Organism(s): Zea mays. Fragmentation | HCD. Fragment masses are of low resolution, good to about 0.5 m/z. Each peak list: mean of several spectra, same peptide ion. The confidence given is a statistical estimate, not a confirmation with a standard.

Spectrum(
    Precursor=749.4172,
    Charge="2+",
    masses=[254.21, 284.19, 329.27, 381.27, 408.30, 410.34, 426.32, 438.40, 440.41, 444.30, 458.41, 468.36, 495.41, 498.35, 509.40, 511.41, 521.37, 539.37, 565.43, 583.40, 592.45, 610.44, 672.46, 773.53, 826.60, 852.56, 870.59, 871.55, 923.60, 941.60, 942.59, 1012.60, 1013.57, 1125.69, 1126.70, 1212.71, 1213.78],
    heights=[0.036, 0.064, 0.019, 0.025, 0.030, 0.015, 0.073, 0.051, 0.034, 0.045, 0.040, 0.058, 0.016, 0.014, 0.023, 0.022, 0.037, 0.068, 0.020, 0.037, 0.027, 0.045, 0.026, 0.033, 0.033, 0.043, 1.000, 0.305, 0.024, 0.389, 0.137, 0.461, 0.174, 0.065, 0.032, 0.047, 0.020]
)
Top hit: LATSLAAPTTPADLR 99%
Modifications: none | Elemental formula: C65H112N18O22 | Share of listed intensity explained: 84% | Cleavages seen: 7 of 14
Assigned peaks:
672.46: y6
773.53: y7
870.59: y8
941.60: y9
1012.60: y10
1125.69: y11
1212.71: y12
826.60: b9
852.56: y8-H2O
923.60: y9-H2O
468.36: b5-H2O
539.37: b6-H2O
610.44: b7-H2O
458.41: a5
871.55: y8 M+1
942.59: y9 M+1
1013.57: y10 M+1
1126.70: y11 M+1
1213.78: y12 M+1